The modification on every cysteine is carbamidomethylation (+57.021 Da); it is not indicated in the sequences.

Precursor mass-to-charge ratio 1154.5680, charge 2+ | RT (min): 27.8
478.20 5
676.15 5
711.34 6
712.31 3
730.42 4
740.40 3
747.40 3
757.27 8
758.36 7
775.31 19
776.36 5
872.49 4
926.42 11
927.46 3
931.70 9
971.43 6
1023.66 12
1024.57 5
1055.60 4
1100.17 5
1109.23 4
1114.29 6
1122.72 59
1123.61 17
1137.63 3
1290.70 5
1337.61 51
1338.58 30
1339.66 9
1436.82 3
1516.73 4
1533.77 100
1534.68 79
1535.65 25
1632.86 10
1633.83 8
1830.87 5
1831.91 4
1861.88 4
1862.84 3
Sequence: M[+15.9949]DAITQVPVPANEPVHDYAPK - high
Chemical formula: C102H158N26O33S; Monoisotopic mass: 2307.1205 Da; Cleavages seen: 10 of 20; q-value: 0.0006; Source protein: L-glutamate gamma-semialdehyde dehydrogenase (rocA1, A0A2I7W5T5); Location: 5-25; Measured neutral mass: 2307.121 Da; Order not fixed by the main ion series: M1-D2, A3-I4, T5-Q6, P10-N12, P14-V15, H16-D17, Y18-K21
Explained peaks:
* 478.20 = y4
* 730.42 = y6 +HD
* 926.42 = y8 +PV
* 1055.60 = y9 +E
* 1337.61 = y12 +PAN
* 1436.82 = y13 +V
* 1533.77 = y14 +P
* 1632.86 = y15 +V
* 1861.88 = y17 +TQ
* 931.70 = y17(2+)
* 1023.66 = y19(2+) +AI
* 676.15 = b6
* 775.31 = b7 +V
* 971.43 = b9 +PV
* 1830.87 = b17
* 1516.73 = y14-NH3
* 757.27 = b7-H2O
* 747.40 = a7
* 776.36 = b7 M+1
* 927.46 = y8 M+1
* 1338.58 = y12 M+1
* 1534.68 = y14 M+1
* 1633.83 = y15 M+1
* 1831.91 = b17 M+1
* 1862.84 = y17 M+1

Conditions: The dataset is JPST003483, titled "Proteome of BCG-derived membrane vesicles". Organism of origin: Mycobacterium tuberculosis variant bovis BCG. Sample conditions: strain: BCG; material: membrane vesicles; extract: SDS-PAGE in-gel tryptic digest. Digest: trypsin. Measurements were performed with LTQ Orbitrap Velos Pro as the instrument. Low-resolution MS/MS; allow 0.5 m/z on fragment masses.